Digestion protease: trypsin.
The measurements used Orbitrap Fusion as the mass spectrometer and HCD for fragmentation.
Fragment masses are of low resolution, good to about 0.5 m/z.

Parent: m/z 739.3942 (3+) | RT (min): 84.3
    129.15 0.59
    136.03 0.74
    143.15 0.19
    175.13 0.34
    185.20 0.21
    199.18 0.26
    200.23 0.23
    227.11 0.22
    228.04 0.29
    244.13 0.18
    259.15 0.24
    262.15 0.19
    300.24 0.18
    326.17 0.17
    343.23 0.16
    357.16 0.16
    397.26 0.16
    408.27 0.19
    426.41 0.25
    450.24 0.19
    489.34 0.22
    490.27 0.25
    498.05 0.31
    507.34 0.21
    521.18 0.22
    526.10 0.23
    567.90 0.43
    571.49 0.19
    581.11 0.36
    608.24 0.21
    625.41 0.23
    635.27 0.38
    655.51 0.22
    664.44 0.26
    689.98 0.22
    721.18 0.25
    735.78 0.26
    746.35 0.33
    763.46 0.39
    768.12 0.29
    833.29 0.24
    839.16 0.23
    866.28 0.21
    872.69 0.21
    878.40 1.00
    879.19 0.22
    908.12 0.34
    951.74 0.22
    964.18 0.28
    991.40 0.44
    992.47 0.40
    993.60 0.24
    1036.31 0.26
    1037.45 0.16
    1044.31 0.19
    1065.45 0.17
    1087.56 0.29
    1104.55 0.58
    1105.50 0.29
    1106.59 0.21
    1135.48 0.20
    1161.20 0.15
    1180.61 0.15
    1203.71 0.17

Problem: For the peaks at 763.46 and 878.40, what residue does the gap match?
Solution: The interval measures 114.94 and matches aspartate (D), residue mass 115.03.

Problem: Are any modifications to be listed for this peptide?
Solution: The answer is no.

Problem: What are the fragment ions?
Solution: 878.40 -> y7 | 1104.55 -> y9 | 991.40 -> y8 | 763.46 -> y6 | 635.27 -> y5 | 175.13 -> y1 | 746.35 -> y6-NH3 | 1087.56 -> y9-NH3 | 1105.50 -> y9 13C | 228.04 -> b2 | 521.18 -> y4 | 951.74 -> y17^2+ | 507.34 -> b10^2+ | 450.24 -> y3 | 1203.71 -> y10

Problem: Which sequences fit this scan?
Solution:
1) QVSVLAATNEVLLDQNAQFR 99%

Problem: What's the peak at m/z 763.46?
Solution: The ion at m/z 763.46 is y6, corresponding to the last 6 residues (QNAQFR), charge 1+.

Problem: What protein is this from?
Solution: Zinc finger CCCH domain-containing protein 10 (zc3h10.L, A0JPH5), residues 248 to 267 (not unique: other genes encoding it, 1).

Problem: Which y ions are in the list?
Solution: y1, y3, y4, y5, y6, y7, y8, y9, y10 and y17.